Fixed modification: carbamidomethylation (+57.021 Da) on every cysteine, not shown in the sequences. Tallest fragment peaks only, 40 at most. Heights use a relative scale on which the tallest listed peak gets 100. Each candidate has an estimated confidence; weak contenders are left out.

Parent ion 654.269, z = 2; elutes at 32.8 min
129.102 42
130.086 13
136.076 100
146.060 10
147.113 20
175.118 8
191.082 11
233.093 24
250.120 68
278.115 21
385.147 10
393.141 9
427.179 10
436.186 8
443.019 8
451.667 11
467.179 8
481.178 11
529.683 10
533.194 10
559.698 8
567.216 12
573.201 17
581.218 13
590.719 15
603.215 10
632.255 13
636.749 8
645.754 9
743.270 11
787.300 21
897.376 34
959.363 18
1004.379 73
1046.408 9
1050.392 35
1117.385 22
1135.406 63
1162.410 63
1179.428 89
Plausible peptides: unknown

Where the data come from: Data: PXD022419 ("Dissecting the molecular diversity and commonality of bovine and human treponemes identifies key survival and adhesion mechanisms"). Experimental condition: material: cell pellet. Digestion: trypsin. The instrument was Q Exactive.